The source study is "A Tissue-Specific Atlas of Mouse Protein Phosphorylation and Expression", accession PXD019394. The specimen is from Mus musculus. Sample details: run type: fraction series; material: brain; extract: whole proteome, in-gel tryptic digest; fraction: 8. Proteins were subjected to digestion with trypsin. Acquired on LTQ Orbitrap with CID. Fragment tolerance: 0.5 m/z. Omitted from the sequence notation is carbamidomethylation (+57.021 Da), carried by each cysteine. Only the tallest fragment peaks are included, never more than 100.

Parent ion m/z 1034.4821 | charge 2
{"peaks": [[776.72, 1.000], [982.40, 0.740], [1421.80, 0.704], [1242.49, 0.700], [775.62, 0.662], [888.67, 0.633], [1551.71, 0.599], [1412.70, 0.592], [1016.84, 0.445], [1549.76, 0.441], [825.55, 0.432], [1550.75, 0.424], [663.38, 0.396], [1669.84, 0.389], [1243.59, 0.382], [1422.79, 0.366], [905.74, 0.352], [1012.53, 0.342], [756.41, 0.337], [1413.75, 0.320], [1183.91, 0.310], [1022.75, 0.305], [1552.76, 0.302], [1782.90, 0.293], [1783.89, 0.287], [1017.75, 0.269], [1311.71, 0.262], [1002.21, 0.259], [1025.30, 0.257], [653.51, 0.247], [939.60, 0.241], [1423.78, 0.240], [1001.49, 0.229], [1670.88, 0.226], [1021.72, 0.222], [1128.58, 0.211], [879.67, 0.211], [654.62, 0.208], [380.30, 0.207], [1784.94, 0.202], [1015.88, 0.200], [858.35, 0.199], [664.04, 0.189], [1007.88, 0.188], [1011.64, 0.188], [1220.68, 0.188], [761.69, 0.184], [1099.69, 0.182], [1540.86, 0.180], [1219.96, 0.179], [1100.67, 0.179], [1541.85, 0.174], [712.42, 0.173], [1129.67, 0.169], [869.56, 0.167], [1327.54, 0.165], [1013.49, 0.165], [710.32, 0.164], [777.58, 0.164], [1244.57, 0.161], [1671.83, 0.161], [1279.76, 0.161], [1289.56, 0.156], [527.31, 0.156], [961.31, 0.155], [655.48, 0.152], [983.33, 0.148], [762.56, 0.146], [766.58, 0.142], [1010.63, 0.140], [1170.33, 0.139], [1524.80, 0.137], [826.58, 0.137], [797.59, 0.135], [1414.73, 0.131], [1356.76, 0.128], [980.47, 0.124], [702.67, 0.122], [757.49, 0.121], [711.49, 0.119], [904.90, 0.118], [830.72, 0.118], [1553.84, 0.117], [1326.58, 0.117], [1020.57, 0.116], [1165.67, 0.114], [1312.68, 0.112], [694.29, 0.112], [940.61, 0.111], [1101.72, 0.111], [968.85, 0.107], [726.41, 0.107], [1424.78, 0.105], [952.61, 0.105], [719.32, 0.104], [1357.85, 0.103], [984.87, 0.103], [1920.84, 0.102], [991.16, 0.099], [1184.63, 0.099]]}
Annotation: 756.41 [y6] | 869.56 [y7] | 1128.58 [y9] | 1243.59 [y10] | 1356.76 [y11] | 1413.75 [y12] | 1783.89 [y15] | 527.31 [b4] | 712.42 [b6] | 825.55 [b7] | 1012.53 [y8-17] | 380.30 [b3-18] | 694.29 [b6-18] | 1669.84 [b14-18] | 757.49 [y6 M+1] | 826.58 [b7 M+1] | 1013.49 [y8-17 M+1] | 1129.67 [y9 M+1] | 1244.57 [y10 M+1] | 1357.85 [y11 M+1] | 1414.73 [y12 M+1] | 1784.94 [y15 M+1]
Assignment: HFIEQGIN(+0.98)VCLCQSYAK
Posterior probability: 45%
Runners-up: HFIEQGINVCLCQSYAK isolated at M+1 (confidence 30%); HFIEQGINVCLCQ(+0.98)SYAK (confidence 15%)
Protein match: Aspartate aminotransferase, mitochondrial (Got2, P05202) | Residues: 263-279 | Protein's organism: Mus musculus